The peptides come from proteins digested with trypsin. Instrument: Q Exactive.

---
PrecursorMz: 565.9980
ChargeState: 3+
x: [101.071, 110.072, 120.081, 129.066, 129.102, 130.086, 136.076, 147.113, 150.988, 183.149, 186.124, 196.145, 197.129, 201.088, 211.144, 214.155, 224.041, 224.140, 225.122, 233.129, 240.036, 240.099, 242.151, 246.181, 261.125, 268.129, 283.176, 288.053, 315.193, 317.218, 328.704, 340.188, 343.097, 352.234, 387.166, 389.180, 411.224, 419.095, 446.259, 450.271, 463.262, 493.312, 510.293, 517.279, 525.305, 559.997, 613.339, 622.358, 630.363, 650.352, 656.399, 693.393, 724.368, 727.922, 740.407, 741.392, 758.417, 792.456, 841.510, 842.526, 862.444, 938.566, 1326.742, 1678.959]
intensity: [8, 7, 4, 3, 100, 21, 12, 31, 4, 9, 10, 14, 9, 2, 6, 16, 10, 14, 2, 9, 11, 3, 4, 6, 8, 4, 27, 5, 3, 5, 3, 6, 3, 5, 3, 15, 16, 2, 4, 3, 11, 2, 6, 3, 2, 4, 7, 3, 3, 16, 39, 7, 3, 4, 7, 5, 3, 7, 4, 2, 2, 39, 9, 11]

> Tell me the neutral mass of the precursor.
Take the m/z, subtract 1.00728, multiply what remains by 3, and you get 1694.972 Da.

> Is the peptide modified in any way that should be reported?
No reportable modification.

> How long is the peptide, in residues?
It contains 15 residues.

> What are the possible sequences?
QLKPYQPGKPIEAVK
Estimated confidence: near certain, 99%
Next best: none in contention

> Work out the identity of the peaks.
y1 147.11, y2 246.18, y3 317.22, y4 446.26, y6 656.40, y6++ 328.70, y8 841.51, y9 938.57, y12 1326.74, y13++ 727.92, b2 242.15, b5 630.36, b6 758.42, y1-H2O 129.10, y1-NH3 130.09, y10-NH3++ 525.31, b2-H2O 224.14, b2-NH3 225.12, b3-H2O 352.23, b4-NH3 450.27, b5-NH3 613.34, b6-H2O 740.41, b6-NH3 741.39, a1 101.07, a2 214.16, precursor-H2O+++ 560.00, int PI-CO 183.15, int GK 186.12, int EA 201.09, int PI 211.14, int PY-CO 233.13, int PY 261.13, int PGK 283.18, int PIE 340.19, int PYQ 389.18, int PIEA 411.22, int PGKPI 493.31, int PIEAV 510.29, int KPYQ 517.28, int PGKPIE 622.36, Y immonium 136.08

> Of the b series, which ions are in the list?
b2, b5 and b6.

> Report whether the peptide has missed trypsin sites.
None present.